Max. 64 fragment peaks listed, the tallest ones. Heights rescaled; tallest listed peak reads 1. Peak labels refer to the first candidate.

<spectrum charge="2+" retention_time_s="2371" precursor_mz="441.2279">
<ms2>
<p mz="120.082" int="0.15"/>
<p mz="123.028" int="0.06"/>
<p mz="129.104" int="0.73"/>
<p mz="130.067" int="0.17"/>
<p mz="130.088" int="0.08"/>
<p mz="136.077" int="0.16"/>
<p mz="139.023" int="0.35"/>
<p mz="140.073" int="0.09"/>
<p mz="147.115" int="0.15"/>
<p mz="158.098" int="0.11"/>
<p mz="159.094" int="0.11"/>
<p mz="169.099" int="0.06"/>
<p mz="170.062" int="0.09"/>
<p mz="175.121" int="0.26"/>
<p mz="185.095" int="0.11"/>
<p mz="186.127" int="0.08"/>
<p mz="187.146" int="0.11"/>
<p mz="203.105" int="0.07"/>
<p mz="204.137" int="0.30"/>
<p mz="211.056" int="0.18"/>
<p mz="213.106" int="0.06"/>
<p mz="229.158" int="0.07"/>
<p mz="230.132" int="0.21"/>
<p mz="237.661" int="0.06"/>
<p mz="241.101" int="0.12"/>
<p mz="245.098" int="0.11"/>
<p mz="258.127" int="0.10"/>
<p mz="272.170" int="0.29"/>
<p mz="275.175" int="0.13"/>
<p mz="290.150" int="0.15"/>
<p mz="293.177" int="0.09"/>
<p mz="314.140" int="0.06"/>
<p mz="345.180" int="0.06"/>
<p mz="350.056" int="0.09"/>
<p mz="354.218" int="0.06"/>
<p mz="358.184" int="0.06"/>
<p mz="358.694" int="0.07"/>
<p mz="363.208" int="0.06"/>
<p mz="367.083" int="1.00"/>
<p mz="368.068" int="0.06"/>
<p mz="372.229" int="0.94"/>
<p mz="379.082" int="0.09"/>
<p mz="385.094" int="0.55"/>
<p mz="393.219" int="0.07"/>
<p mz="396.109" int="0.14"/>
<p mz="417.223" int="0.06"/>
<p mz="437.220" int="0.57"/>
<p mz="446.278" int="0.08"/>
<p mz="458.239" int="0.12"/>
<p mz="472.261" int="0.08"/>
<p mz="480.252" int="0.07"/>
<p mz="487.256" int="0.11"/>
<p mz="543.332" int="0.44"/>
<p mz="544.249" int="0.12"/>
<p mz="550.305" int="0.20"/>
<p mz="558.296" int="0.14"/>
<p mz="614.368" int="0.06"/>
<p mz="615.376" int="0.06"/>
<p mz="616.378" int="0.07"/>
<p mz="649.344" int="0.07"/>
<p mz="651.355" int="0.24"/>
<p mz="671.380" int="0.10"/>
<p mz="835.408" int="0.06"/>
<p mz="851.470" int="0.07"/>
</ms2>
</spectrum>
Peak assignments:
mz,ion
175.121,y1
290.150,y2
437.220,y3
550.305,y4
651.355,y5
314.140,b3-H2O
203.105,a2
120.082,F immonium
Peptide call: ETTLFDR
Posterior probability: 0.99
Modifications: none
Formula: C38H60N10O14
Theoretical neutral mass: 880.4290 Da
Error: +13.8 ppm
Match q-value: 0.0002
Source protein: ATP-dependent helicase/nuclease subunit A (addA, A0A9Q3SWN8)
Species: Leuconostoc gasicomitatum
Neutral mass: 880.441 Da
Order taken from the database: E1-T2
Apparently also in the isolation window: IKYPM(ox)LADPAGK (3+), giving y1 147.115, y2 204.137, y3 275.175, y4 372.229, y5 487.256, y6 558.296, b5 649.344, y7 671.380

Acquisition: Experimental condition: material: bacterial cells; medium: meat simulation medium; time: exponential growth phase. Protein cleavage by trypsin. Instrument: Q Exactive HF-X, HCD.